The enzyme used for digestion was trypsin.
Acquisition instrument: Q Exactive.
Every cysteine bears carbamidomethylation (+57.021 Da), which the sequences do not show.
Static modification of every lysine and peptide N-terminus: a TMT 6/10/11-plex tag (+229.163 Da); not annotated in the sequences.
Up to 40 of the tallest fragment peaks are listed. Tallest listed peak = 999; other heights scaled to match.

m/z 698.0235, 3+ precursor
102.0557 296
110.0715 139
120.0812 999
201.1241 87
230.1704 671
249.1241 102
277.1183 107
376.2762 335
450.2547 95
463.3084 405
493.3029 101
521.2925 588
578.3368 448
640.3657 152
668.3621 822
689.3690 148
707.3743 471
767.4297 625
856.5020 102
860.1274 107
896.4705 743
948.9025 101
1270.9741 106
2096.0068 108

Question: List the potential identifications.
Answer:
#1 GYAFVEFENVEDSK 99%

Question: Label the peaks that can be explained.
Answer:
102.0557	imm(E)
120.0812	imm(F)
230.1704	whole tag
249.1241	int. EF-CO
277.1183	int. EF
376.2762	y(1)
450.2547	b(2)
463.3084	y(2)
493.3029	a(3)
521.2925	b(3)
578.3368	y(3)
640.3657	a(4)
668.3621	b(4)
689.3690	y(4)-H2O
707.3743	y(4)
767.4297	b(5)
896.4705	b(6)

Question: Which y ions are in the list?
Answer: y1, y2, y3 and y4.

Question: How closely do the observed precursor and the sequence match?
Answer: Computed m/z 698.0262, giving -3.8 ppm error.

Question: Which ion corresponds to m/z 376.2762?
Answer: That's y(1) at m/z 376.2762, in other words the last residue (K), charge 1+.